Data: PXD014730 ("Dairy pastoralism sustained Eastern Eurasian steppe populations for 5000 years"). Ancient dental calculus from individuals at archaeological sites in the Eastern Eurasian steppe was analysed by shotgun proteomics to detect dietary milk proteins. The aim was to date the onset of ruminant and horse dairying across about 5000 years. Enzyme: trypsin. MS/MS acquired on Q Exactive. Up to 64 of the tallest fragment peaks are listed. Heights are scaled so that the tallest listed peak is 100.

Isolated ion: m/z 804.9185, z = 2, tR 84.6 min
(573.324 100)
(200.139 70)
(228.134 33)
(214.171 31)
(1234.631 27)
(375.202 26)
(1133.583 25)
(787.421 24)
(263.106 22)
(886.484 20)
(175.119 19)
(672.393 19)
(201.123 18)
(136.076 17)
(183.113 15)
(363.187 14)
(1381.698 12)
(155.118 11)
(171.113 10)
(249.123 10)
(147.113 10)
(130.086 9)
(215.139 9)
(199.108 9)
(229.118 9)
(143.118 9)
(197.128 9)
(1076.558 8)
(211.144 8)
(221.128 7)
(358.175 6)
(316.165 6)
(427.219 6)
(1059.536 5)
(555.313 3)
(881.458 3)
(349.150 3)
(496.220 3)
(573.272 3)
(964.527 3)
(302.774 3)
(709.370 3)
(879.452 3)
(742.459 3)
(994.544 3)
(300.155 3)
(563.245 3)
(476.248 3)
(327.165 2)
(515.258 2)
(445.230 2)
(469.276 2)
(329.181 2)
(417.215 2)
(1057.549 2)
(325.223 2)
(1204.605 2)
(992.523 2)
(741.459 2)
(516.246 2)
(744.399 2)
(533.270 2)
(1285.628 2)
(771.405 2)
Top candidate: NLFTGW(kyn)VDVPLSEK
Posterior probability: 0.90
Lower-ranked matches: n/a
Modified residues: oxidation to kynurenine on W6; Formula: C74H113N17O23; Calculated monoisotopic mass: 1607.8195 Da; Bonds covered: 10 of 13
Explained peaks: y1-NH3 130.09; y1 147.11; int. LS-H2O 183.11; int. VP 197.13; a2 200.14; int. LS 201.12; int. PL 211.14; int. FT-CO 221.13; b2 228.13; int. FT 249.12; int. TGW(kyn) 349.15; b3-NH3 358.18; y3 363.19; b3 375.20; int. PLSE 427.22; b4 476.25; int. FTGW(kyn) 496.22; b5-H2O 515.26; b5-NH3 516.25; b5 533.27; y5-H2O 555.31; y5 573.32; y6 672.39; y7 787.42; y8 886.48; y9-NH3 1059.54; y9 1076.56; y11 1234.63; y12 1381.70